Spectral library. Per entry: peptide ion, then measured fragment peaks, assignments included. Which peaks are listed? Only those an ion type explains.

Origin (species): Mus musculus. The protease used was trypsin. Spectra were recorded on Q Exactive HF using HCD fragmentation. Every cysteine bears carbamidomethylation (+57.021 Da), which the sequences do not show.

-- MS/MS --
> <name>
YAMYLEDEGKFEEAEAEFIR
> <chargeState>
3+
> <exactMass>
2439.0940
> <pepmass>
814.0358
ProductMz | INTENSITY (%) | label
120.081 | 22.4 | immonium F
136.075 | 100.0 | immonium Y
175.118 | 22.3 | y1
186.123 | 15.2 | int GK
203.084 | 5.0 | int AM
207.112 | 58.8 | a2
215.138 | 10.1 | int LE-CO
235.107 | 71.3 | b2
243.133 | 12.0 | int LE
245.075 | 6.0 | int ED
249.159 | 10.7 | int YL-CO
259.090 | 4.1 | int EE
267.116 | 26.7 | int MY-CO
277.154 | 7.8 | int YL
288.203 | 7.3 | y2
295.110 | 14.7 | int MY
358.159 | 6.4 | int LED
366.147 | 24.4 | b3
408.193 | 5.0 | int MYL
435.270 | 14.6 | y3
487.201 | 4.1 | int LEDE
635.349 | 24.1 | y5
684.843 | 4.4 | y11(2+)
713.352 | 6.1 | y12(2+)
764.391 | 16.1 | y6
777.874 | 4.9 | y13(2+)
835.425 | 31.9 | y7
890.901 | 5.5 | y15-H2O(2+)
899.905 | 12.9 | y15(2+)
947.449 | 3.9 | y8-NH3
956.451 | 17.1 | y16(2+)
964.469 | 25.2 | y8
1037.974 | 12.0 | y17(2+)
1093.514 | 31.2 | y9
1103.506 | 8.4 | y18(2+)
1240.579 | 53.4 | y10
1368.673 | 5.2 | y11
1425.692 | 13.0 | y12
1554.741 | 4.7 | y13
1669.772 | 5.9 | y14
Reliability: 99%